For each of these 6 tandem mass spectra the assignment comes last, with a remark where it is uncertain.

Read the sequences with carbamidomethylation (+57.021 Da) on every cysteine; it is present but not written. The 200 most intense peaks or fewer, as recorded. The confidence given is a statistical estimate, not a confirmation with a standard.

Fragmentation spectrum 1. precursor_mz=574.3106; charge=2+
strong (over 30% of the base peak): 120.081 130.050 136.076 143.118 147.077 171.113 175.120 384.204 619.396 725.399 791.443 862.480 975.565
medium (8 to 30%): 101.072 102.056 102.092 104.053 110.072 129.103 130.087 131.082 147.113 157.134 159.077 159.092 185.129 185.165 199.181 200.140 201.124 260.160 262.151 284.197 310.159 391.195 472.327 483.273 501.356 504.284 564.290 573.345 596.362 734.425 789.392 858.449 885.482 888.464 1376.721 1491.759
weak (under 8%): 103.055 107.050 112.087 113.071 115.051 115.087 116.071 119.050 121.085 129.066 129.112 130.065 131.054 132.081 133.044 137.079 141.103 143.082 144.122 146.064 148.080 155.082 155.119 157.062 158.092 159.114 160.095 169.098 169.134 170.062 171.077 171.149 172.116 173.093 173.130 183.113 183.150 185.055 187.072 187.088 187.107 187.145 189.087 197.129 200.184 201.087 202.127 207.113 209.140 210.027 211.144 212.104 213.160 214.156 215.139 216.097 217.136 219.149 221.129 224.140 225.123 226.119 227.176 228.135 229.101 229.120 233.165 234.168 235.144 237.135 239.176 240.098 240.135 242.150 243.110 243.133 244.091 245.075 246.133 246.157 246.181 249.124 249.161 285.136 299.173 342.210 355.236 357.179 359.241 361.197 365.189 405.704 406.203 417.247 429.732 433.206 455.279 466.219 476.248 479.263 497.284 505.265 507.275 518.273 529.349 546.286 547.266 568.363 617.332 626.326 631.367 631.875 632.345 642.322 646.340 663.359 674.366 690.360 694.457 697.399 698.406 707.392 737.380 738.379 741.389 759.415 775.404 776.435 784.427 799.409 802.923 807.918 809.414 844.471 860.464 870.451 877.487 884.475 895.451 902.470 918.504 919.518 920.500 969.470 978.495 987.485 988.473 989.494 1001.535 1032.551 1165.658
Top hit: VFHVLEYLQ
Estimated probability: 99%
Molecular formula: C56H82N12O14; Matched intensity: 31%; Protein match: Sodium stibogluconate resistance protein (Tb07.27E10.660, Q57ZF5)
Marked peaks: {"147.077": "y1", "120.081": "immonium F", "130.050": "y1-NH3", "384.204": "b3", "136.076": "immonium Y", "725.399": "b6", "888.464": "b7", "110.072": "immonium H", "483.273": "b4", "260.160": "y2", "102.056": "immonium E", "101.072": "immonium Q", "596.362": "b5", "243.133": "y2-NH3", "860.464": "a7", "242.150": "y2-H2O", "121.085": "immonium F isotope", "479.263": "int. HVLE", "219.149": "a2", "406.203": "y3-NH3", "129.066": "y1-H2O", "137.079": "immonium Y isotope", "505.265": "int. VLEY", "148.080": "y1 isotope", "568.363": "a5", "131.054": "y1-NH3 isotope", "455.279": "a4", "870.451": "b7-H2O", "707.392": "b6-H2O"}

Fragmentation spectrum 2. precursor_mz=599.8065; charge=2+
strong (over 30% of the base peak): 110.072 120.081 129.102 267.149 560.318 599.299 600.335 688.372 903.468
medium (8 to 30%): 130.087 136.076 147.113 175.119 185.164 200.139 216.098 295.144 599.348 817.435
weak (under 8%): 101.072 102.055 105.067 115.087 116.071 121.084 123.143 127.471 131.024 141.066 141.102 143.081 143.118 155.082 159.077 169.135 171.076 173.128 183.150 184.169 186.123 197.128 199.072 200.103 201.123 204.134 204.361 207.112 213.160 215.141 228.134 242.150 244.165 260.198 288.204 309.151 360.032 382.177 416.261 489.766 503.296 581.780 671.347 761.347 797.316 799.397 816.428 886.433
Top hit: FFSQQGSQLR with an M+1 precursor
Estimated probability: 99%
Molecular formula: C53H80N16O16; Matched intensity: 52%; Protein match: Uncharacterized protein (Tb08.4A8.570, Q57UW5)
Marked peaks: {"120.081": "immonium F", "903.468": "y8", "267.149": "a2", "560.318": "y5", "688.372": "y6", "175.119": "y1", "295.144": "b2", "216.098": "int. SQ", "817.435": "y7 isotope", "816.428": "y7", "671.347": "y6-NH3", "382.177": "b3", "288.204": "y2", "101.072": "immonium Q", "416.261": "y3", "503.296": "y4", "121.084": "immonium F isotope", "886.433": "y8-NH3", "242.150": "int. QL"}

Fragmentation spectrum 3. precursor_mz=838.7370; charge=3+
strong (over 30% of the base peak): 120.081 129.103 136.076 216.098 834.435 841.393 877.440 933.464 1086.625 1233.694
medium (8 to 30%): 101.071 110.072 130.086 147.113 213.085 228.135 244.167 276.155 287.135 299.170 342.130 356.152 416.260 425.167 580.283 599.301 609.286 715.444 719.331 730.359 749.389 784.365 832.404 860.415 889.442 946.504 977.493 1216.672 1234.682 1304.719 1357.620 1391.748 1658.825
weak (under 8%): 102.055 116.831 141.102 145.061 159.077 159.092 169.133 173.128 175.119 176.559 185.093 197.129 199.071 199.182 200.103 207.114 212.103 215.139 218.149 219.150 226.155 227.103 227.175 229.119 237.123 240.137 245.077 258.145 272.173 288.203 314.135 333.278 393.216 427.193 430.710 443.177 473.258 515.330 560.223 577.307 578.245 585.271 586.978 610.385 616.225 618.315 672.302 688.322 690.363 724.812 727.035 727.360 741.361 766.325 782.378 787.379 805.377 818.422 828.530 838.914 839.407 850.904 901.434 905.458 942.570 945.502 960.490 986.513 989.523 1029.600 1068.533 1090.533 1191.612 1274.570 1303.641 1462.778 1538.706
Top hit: no peptide assigned

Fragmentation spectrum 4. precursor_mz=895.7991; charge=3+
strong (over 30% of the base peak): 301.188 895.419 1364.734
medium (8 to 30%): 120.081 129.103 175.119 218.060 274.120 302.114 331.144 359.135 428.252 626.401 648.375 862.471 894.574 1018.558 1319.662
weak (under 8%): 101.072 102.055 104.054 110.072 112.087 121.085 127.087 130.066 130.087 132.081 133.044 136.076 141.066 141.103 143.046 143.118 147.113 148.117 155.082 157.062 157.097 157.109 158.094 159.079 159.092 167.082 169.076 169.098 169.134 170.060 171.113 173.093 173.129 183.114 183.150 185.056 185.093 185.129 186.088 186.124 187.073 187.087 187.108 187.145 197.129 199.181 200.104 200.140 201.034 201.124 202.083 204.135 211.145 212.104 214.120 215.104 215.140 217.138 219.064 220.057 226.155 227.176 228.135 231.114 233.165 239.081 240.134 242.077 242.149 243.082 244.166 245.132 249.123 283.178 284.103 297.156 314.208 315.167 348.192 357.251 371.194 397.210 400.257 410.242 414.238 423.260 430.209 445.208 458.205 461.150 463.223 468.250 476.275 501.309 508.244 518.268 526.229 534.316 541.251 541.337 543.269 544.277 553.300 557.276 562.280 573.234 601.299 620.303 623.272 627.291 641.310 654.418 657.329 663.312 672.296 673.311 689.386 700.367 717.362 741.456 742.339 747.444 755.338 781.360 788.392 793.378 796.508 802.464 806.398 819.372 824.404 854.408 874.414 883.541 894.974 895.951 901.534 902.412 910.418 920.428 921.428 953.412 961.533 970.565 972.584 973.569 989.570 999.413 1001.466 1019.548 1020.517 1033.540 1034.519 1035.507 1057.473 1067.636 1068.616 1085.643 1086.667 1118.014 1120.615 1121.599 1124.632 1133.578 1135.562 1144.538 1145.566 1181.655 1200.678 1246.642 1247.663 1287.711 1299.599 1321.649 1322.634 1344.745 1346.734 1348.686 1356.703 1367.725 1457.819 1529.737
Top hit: INSILISGSAEDDSTGGPSSGLPLQIR with an M+1 precursor
Estimated probability: 90%
Molecular formula: C113H190N32O43; Matched intensity: 11%; Protein match: UDP-glucose:glycoprotein glucosyltransferase, putative (Tb03.48K5.100, Q582S2)
Marked peaks: {"626.401": "y5", "428.252": "b4", "175.119": "y1", "796.508": "y7", "410.242": "b4-H2O", "400.257": "a4", "541.337": "b5", "883.541": "y8", "1067.636": "y10", "741.456": "b7", "297.156": "b3-H2O", "315.167": "b3", "228.135": "b2", "970.565": "y9", "101.072": "immonium Q", "534.316": "y10++", "654.418": "b6", "200.140": "a2", "102.055": "immonium E", "112.087": "immonium R-NH3", "158.094": "y1-NH3", "157.109": "y1-H2O"}

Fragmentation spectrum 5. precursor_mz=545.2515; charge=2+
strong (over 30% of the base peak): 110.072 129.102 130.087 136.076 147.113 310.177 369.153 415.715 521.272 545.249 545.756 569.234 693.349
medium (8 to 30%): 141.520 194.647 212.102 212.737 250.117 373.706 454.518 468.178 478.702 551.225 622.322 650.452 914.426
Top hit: GSDHATPNYK
Estimated probability: 99%
Molecular formula: C46H68N14O17; Matched intensity: 77%; Protein match: Acetyl-CoA carboxylase, putative (Tb08.10K10.720, Q57YR7)
Marked peaks: {"136.076": "immonium Y", "129.102": "y1-H2O", "569.234": "b6", "545.249": "prec++", "147.113": "y1", "110.072": "immonium H", "521.272": "y4", "310.177": "y2", "415.715": "y7++", "693.349": "y6", "130.087": "y1-NH3", "622.322": "y5", "468.178": "b5", "551.225": "b6-H2O", "212.102": "int. PN"}

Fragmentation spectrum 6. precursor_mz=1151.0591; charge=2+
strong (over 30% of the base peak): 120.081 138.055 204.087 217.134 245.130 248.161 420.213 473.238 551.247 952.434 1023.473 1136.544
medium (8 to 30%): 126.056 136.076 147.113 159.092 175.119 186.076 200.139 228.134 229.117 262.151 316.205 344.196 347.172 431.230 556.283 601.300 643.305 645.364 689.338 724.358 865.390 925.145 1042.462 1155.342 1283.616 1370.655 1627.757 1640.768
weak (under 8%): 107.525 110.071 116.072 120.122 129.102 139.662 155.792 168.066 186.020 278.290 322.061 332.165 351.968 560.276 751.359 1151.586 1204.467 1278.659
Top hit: ELSPFVEQSFIASNSLMGDTK with an M+1 precursor
Estimated probability: 99%
Molecular formula: C101H158N24O35S; Matched intensity: 49%; Protein match: Coatomer subunit gamma (Tb11.01.3740, Q382Z1)
Marked peaks: {"1023.473": "y10", "473.238": "int. PFVE", "952.434": "y9", "1136.544": "y11", "420.213": "y4", "248.161": "y2", "120.081": "immonium F", "551.247": "y5", "344.196": "int. PFV", "1370.655": "y13", "1627.757": "y15", "1283.616": "y12", "147.113": "y1", "431.230": "int. SPFV", "865.390": "y8", "556.283": "b5-H2O", "751.359": "y7", "560.276": "y11-NH3++", "129.102": "y1-H2O"}

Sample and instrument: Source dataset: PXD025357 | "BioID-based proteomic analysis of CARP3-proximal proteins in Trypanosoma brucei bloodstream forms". organism=Trypanosoma brucei. Digest: trypsin. The instrument in this experiment was Q Exactive. Multiply charged fragments may be listed at their singly charged m/z, since the data were charge-deconvoluted.